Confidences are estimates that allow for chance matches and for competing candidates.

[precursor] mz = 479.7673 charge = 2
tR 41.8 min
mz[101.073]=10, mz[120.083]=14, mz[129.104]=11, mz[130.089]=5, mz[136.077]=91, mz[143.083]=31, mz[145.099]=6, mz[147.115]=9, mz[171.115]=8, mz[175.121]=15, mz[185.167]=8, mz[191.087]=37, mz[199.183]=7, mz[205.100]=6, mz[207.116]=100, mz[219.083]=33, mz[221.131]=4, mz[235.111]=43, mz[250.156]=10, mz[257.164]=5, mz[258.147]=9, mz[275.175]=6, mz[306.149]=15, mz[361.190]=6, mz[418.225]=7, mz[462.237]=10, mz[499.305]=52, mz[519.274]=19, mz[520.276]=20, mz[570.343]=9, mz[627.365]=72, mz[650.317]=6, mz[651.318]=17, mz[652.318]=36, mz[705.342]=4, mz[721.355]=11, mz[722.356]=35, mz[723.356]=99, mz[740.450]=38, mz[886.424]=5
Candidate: SMIGAPGLGR
Estimated confidence: very high
Alternatives: none in contention
Mods: none
Molecular formula: C40H71N13O12S
Theoretical neutral mass: 957.5066 Da
Cleavages seen: 5 of 9
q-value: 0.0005
Observed mass: 957.520 Da
Cleavage: one end was not made by the enzyme
Residues the ladder does not order: S1-M2, P6-G9
Matched peaks:
ion	m/z
y1	175.121
y5	499.305
y5²⁺	250.156
y6	570.343
y7	627.365
y8	740.450
b2	219.083
a2	191.087

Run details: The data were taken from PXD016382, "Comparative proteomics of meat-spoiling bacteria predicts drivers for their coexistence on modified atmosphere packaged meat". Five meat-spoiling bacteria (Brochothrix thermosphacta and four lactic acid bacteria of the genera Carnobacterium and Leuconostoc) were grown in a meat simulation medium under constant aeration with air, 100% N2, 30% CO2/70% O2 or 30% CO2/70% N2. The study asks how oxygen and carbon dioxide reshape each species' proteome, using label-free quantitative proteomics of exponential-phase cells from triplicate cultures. Experimental condition: material: bacterial cells; medium: meat simulation medium; time: exponential growth phase. The sample was digested using trypsin. Mass spectrometer Q Exactive HF-X, fragmentation HCD.